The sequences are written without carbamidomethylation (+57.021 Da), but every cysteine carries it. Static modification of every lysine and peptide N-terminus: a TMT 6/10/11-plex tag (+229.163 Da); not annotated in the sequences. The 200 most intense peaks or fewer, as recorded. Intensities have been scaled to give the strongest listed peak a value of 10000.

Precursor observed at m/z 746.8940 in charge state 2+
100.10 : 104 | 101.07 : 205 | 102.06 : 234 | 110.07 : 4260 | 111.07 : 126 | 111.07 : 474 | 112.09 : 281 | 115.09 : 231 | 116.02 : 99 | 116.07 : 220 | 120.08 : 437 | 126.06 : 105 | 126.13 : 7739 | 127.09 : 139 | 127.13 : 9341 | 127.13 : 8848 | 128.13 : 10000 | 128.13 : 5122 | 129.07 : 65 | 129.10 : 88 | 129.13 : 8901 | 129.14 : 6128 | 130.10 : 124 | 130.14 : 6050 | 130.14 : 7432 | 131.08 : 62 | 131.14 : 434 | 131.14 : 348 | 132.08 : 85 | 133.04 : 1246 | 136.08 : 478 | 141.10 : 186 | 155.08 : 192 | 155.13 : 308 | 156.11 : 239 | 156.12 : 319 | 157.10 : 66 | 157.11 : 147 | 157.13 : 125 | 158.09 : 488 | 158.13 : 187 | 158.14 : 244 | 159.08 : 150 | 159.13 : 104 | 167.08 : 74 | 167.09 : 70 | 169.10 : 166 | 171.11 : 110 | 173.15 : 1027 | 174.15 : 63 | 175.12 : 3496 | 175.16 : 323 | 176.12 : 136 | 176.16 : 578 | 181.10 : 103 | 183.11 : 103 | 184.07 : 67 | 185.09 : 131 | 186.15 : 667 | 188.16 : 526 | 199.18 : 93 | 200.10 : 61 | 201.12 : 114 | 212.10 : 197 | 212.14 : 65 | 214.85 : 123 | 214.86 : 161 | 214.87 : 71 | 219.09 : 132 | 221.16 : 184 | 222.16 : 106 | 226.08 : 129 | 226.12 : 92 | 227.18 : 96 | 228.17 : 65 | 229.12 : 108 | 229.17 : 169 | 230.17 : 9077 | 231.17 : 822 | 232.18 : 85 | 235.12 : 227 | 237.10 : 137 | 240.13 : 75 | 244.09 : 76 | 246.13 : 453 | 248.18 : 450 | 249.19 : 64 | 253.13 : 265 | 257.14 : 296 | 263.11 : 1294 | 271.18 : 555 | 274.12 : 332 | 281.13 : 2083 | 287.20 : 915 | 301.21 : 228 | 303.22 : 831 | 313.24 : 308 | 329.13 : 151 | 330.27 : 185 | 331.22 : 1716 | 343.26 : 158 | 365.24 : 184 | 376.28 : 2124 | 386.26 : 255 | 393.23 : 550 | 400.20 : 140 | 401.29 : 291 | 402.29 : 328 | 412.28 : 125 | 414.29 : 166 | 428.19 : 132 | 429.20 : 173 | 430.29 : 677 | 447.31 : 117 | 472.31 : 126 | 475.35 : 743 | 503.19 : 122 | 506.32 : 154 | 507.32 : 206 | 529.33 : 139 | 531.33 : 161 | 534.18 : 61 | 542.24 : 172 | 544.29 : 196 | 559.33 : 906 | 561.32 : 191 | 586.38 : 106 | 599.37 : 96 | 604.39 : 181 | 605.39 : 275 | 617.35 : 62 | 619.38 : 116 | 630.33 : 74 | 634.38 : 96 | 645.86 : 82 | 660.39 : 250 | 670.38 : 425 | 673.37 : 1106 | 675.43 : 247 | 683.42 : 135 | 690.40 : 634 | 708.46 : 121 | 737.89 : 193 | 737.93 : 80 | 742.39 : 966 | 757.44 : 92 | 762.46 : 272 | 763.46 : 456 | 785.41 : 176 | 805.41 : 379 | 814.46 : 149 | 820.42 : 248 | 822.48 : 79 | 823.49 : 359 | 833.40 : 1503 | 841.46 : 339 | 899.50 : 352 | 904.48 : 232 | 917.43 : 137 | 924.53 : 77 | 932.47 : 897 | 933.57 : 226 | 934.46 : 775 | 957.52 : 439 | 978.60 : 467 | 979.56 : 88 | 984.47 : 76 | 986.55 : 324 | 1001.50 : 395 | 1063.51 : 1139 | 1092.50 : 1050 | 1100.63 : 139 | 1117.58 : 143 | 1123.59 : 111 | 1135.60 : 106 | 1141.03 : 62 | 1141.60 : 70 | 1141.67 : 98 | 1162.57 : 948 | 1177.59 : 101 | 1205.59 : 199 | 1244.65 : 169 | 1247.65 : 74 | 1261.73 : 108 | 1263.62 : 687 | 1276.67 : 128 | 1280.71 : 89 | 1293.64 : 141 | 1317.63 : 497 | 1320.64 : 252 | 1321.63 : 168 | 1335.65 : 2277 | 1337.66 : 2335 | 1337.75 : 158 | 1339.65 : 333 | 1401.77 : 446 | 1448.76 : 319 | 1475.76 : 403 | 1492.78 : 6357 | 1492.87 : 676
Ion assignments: 102.06 E immonium; 112.09 R-NH3 immonium; 126.13 reporter ion; 127.13 reporter ion; 127.13 reporter ion; 128.13 reporter ion; 128.13 reporter ion; 129.13 reporter ion; 129.14 reporter ion; 130.14 reporter ion; 130.14 reporter ion; 131.14 reporter ion; 131.14 reporter ion; 133.04 C(cam) immonium; 157.11 y1-H2O; 158.09 y1-NH3; 175.12 y1; 176.12 y1 isotope; 230.17 whole tag; 231.17 whole tag isotope; 232.18 whole tag 2nd isotope; 271.18 y2-NH3; 303.22 a1; 331.22 b1; 401.29 y3; 402.29 a2; 412.28 b2-H2O; 430.29 b2; 503.19 VENC internal; 531.33 a3; 534.18 NCVC internal; 544.29 y4-NH3; 559.33 b3; 561.32 y4; 660.39 y5; 673.37 b4; 737.89 precursor-H2O^2+; 805.41 a5; 820.42 y6; 833.40 b5; 904.48 a6; 917.43 y7-NH3; 932.47 b6; 934.46 y7; 1063.51 y8; 1092.50 b7; 1162.57 y9; 1177.59 a8; 1205.59 b8; 1492.78 precursor
Best match: TVENCVCILR (0.99)
Modifications: only the fixed ones | Molecular formula: C59[13C]4H110N17[15N]O19S2 | Theoretical neutral mass: 1491.7741 Da | Explained intensity: 70% | Organism: Homo sapiens

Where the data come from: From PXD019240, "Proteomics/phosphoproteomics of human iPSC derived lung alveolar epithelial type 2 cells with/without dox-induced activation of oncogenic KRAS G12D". The analysed material came from Homo sapiens. Experimental condition: strain: iPSC line with NKX2-1 GFP and SFTPC tdTomato reporters; material: iPSC-derived alveolar epithelial type 2 cells; genotype: doxycycline-inducible KRAS G12D in AAVS1; extract: whole proteome; tmt mix: doxycycline vs vehicle. Proteins were proteolysed with trypsin. Tandem mass spectra were obtained on Q Exactive HF-X. Charge deconvolution was applied to those fragments whose charge was readable.